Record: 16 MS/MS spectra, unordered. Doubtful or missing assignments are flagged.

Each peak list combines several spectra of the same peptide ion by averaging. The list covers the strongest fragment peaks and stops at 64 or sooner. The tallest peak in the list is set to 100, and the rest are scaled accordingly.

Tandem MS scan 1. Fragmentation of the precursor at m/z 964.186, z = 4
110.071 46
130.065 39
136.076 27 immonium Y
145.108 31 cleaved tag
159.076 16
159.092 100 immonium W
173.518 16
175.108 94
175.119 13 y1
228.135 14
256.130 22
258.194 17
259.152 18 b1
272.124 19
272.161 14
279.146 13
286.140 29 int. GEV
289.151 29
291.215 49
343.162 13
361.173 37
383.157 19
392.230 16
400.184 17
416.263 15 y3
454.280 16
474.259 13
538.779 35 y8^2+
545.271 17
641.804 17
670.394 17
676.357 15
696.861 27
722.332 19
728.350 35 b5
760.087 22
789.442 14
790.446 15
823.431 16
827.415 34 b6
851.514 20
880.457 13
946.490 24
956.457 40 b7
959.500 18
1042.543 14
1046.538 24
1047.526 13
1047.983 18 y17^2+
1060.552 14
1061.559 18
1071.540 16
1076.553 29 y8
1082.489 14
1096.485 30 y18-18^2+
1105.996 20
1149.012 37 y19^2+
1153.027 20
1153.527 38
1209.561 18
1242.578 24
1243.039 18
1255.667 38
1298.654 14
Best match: (+144.10)-NPWGEVEWTGAWSDSSSEWNNVDPYERDQLR (confidence 90%)
Intensity explained: 31%

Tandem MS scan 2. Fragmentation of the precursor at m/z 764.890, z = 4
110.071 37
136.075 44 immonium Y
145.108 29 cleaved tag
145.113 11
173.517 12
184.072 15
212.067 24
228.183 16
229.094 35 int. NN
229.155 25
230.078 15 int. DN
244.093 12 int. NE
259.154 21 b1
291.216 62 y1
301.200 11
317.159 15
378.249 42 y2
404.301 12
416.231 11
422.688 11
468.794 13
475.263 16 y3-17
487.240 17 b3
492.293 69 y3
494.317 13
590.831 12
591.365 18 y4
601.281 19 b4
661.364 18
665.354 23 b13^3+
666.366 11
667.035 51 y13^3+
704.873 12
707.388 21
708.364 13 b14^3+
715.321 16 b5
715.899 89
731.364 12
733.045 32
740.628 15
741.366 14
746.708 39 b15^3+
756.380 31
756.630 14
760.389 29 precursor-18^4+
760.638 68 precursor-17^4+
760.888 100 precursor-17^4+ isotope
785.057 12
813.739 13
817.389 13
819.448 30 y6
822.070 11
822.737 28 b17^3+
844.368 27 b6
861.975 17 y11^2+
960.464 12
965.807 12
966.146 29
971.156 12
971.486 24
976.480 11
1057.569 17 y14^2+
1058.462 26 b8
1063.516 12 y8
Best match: (+144.10)-NNNNNEVDYIK(+144.10)K(+144.10)DEDNNVNSK(+144.10) (confidence 99%)
Intensity explained: 58%

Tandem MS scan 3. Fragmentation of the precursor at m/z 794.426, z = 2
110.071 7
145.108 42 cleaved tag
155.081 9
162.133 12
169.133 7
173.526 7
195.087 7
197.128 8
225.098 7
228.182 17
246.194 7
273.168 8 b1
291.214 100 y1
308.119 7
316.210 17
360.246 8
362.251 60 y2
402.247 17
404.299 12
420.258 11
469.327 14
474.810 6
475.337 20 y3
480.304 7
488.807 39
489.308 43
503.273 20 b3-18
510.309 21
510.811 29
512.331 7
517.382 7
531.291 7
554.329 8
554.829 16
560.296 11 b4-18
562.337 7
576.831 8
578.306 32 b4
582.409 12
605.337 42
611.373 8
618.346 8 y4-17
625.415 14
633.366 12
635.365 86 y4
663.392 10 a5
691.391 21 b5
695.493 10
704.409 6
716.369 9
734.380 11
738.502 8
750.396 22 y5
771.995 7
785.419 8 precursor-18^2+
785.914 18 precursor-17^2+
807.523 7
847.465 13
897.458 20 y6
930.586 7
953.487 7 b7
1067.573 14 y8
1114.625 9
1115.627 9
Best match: (+144.10)-QFTGLFDC(+57.02)LAK(+144.10) (confidence 99%)
Intensity explained: 47%

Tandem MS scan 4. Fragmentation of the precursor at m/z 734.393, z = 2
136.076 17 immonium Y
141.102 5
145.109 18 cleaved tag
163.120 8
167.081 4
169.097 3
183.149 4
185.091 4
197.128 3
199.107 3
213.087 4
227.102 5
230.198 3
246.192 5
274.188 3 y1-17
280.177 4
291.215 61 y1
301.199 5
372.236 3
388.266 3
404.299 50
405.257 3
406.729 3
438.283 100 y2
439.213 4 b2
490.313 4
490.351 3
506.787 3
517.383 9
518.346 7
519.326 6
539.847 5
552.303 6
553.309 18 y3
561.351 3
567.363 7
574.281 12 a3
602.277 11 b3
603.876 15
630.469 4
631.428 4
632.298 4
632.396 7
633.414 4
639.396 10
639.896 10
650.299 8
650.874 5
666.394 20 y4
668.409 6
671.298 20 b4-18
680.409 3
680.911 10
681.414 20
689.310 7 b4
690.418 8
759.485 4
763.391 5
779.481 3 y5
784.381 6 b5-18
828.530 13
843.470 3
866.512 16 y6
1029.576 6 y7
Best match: (+144.10)-MYYSILDFK(+144.10) (confidence 99%)
Intensity explained: 50%

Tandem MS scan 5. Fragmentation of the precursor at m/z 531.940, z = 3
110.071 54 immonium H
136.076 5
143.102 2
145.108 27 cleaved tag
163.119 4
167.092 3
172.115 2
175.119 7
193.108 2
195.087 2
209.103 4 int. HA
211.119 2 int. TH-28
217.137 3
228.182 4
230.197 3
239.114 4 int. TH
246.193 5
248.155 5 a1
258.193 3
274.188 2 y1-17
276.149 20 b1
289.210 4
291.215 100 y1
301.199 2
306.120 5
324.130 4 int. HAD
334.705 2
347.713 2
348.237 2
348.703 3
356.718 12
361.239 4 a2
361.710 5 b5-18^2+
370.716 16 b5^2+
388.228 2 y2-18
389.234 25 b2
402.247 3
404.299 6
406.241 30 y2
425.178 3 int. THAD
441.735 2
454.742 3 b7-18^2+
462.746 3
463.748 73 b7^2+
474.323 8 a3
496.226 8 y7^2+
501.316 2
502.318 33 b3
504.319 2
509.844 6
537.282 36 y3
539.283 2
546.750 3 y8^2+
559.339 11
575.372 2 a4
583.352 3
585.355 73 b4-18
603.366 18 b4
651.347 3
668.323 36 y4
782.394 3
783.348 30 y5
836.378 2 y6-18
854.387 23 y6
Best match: (+144.10)-MILTHADMMDK(+144.10) (confidence 99%)
Intensity explained: 84%

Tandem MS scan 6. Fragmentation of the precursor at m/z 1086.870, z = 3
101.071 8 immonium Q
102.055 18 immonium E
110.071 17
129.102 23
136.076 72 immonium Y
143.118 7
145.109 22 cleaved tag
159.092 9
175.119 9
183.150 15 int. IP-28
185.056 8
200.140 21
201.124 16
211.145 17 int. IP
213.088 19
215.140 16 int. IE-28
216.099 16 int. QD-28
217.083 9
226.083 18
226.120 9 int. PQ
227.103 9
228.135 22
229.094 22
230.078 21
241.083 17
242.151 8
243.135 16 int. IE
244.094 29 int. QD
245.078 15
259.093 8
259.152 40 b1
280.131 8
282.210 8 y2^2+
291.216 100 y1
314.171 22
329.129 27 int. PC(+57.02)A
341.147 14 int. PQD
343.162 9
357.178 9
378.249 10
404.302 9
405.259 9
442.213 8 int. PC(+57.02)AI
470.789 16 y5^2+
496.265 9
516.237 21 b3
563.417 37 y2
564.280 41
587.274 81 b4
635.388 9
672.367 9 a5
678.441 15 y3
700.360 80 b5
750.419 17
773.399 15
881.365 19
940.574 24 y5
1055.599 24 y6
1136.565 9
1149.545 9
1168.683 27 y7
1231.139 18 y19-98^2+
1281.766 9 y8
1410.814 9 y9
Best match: (+144.10)-NPC(+57.02)AIPQDDLS(+79.97)NEGIEIIDYVDK(+144.10)K(+144.10) (confidence 99%)
Intensity explained: 63%

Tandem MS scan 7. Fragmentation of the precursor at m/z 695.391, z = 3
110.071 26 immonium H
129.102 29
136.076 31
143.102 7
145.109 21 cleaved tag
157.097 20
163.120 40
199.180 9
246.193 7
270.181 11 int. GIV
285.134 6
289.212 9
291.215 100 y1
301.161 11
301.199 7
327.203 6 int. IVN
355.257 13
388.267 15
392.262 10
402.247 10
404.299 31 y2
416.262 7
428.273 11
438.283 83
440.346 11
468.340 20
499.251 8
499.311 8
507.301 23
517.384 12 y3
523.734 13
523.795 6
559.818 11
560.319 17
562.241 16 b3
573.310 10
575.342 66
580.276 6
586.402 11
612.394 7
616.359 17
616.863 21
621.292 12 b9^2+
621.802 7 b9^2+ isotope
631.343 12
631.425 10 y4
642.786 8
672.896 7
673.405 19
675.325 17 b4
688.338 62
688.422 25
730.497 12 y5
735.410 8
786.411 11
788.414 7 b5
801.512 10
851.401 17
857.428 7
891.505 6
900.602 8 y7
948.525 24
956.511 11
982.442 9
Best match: (+144.10)-QC(+57.02)ELLC(+57.02)VHGIVNLIK(+144.10) (confidence 99%)
Intensity explained: 27%

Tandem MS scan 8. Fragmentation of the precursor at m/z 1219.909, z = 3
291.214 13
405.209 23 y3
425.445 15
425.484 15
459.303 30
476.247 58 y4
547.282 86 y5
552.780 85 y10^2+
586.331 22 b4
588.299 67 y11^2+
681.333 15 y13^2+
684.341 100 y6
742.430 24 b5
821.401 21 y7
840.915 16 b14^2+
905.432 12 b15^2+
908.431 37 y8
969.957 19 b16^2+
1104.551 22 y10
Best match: (+144.10)-QIAERPAEETGPQEEEGETAGEAPVSHHAATER (confidence 90%)
Intensity explained: 89%

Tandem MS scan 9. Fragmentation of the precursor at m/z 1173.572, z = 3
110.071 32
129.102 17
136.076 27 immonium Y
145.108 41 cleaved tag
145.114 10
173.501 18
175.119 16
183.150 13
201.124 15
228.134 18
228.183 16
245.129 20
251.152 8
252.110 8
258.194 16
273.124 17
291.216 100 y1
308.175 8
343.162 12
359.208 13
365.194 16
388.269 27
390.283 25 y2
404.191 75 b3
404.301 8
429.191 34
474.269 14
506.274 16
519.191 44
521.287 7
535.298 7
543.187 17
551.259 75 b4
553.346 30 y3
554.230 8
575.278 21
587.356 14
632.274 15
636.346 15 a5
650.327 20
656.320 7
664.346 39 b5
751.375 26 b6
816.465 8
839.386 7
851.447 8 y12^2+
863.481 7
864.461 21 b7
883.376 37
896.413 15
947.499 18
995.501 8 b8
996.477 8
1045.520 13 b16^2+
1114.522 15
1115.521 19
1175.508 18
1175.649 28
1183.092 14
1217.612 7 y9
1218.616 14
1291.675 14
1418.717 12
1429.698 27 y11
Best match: (+144.10)-SGDFISLMC(+57.02)PSDYSIK(+144.10)PDGC(+57.02)FSNVYVK(+144.10) (confidence 90%)
Intensity explained: 41%

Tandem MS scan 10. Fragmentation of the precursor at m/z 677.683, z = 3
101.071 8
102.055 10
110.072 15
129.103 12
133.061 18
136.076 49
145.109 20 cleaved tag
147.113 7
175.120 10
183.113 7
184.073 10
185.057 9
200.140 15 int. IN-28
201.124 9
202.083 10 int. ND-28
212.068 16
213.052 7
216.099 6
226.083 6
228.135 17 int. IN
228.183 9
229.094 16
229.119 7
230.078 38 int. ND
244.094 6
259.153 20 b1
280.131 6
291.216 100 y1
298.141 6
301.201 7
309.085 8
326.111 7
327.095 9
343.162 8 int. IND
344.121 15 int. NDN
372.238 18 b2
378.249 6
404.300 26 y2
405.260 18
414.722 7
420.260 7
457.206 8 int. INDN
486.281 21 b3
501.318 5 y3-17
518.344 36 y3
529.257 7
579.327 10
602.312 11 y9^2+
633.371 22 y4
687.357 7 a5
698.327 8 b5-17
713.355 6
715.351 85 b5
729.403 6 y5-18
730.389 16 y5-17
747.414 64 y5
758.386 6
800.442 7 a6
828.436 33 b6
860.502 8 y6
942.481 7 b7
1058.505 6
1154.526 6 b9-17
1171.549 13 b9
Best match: (+144.10)-NINDNINDNINDNIK(+144.10) (confidence 99%)
Intensity explained: 65%

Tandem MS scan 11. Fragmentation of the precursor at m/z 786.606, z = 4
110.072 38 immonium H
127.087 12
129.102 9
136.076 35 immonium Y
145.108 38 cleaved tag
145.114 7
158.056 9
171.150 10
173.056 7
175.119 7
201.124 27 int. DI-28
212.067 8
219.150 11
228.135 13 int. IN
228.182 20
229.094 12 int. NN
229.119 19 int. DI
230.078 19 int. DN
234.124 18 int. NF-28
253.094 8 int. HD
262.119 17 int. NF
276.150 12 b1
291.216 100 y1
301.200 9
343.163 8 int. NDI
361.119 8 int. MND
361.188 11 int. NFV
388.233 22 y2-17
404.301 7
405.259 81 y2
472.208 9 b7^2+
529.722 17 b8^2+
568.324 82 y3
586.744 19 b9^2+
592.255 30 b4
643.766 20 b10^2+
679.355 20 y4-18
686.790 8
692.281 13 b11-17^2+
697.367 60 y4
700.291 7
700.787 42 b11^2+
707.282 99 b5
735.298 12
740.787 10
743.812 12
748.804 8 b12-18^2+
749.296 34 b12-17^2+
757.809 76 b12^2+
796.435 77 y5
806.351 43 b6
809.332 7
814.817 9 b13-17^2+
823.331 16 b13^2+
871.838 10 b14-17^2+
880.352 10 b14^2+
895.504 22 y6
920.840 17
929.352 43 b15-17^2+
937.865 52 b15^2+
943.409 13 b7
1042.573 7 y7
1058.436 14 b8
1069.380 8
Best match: (+144.10)-MNSDDVHDNNNNMNDINFVVEYNK(+144.10) (confidence 99%)
Intensity explained: 87%

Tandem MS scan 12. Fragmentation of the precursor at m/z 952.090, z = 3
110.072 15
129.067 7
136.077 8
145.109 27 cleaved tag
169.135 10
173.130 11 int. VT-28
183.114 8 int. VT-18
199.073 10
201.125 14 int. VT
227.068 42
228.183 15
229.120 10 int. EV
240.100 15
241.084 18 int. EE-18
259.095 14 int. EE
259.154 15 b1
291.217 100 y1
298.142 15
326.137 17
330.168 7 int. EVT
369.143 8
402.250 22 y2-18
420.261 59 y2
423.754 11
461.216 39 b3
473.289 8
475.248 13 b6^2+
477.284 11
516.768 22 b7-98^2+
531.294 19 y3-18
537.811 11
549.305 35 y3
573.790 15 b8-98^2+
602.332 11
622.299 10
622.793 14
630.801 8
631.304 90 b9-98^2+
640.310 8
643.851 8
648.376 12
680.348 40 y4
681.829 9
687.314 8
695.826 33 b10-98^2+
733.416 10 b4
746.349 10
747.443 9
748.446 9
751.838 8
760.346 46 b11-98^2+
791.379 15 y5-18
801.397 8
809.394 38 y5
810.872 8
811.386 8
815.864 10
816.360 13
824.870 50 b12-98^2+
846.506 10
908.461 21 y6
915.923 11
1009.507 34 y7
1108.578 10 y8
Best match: (+144.10)-NSDK(+144.10)SET(+79.97)NDEEEVTVEMEEK(+144.10) (confidence 85%); else (+144.10)-NSDK(+144.10)S(+79.97)ETNDEEEVTVEMEEK(+144.10) (confidence 15%)
Positional isomers that this scan does not fully resolve.
Intensity explained: 68%

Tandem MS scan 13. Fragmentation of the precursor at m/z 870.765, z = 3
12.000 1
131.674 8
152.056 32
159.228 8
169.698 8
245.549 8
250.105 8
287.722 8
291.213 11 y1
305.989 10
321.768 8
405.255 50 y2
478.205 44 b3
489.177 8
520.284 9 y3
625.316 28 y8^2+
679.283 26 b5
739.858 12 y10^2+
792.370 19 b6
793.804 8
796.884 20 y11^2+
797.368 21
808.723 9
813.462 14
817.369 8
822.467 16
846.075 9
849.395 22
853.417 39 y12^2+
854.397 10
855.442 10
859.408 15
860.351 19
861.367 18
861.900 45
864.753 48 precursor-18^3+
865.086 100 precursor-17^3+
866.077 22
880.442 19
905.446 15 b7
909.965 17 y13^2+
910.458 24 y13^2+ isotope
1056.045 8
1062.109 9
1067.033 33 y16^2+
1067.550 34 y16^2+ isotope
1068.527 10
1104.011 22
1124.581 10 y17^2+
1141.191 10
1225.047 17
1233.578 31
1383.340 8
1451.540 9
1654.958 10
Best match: (+144.10)-SMDSNIIINNDNNK(+144.10)NDDNK(+144.10) (confidence 99%)
Intensity explained: 52%

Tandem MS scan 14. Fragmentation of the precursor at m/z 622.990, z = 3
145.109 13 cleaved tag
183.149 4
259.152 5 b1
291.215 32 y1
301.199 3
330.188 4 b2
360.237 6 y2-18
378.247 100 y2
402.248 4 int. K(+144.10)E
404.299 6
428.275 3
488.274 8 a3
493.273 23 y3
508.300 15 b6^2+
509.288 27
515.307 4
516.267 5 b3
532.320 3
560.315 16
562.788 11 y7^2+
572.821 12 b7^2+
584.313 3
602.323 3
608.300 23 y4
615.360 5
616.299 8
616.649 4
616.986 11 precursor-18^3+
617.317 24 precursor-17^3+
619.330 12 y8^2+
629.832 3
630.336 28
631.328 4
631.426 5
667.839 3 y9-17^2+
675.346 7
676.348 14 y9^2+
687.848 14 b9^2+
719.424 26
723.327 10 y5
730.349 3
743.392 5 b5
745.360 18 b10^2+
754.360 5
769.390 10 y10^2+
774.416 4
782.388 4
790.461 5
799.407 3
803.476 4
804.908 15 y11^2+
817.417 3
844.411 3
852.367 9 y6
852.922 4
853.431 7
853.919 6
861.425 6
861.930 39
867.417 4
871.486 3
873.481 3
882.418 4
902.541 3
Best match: (+144.10)-NAWNLK(+144.10)EDDDSK(+144.10) (confidence 99%)
Intensity explained: 60%

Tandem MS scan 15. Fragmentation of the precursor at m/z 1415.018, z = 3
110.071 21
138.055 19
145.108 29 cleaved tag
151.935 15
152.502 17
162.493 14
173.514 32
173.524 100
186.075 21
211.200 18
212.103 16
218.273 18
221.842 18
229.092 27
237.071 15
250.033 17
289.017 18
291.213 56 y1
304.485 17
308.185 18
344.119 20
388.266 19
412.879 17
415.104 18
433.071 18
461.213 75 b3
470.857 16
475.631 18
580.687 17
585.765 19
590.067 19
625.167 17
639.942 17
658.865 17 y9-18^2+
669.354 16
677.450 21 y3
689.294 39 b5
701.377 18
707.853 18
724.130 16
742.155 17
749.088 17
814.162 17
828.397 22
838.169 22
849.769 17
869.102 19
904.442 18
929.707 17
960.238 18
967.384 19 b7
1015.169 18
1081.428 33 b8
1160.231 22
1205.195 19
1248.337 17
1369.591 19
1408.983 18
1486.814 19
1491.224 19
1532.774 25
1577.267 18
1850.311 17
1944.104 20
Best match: (+144.10)-SNDNNYDNVPNIC(+57.02)SNEK(+144.10)SDNINVNNDVTNNK(+144.10)K(+144.10) (confidence 60%)

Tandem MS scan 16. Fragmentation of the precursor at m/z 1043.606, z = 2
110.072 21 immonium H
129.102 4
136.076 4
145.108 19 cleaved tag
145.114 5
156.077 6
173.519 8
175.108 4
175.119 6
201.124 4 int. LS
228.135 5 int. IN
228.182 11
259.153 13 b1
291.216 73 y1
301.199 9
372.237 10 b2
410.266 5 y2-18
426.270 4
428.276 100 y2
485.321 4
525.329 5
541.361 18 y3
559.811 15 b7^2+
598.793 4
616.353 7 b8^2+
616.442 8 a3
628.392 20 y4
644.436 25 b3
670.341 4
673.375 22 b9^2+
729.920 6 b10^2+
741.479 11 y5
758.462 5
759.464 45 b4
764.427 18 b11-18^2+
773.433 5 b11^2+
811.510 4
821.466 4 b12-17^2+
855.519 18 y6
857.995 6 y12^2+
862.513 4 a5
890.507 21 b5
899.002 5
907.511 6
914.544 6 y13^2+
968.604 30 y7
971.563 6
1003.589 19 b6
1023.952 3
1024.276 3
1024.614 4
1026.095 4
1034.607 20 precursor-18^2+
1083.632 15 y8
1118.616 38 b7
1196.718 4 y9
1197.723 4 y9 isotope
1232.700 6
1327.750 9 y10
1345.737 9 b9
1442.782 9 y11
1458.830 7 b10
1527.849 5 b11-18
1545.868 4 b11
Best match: (+144.10)-NLK(+144.10)DMIDINLSIHK(+144.10) (confidence 99%)
Intensity explained: 84%

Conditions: The biological source of the sample is Plasmodium falciparum. Fragmentation used: HCD.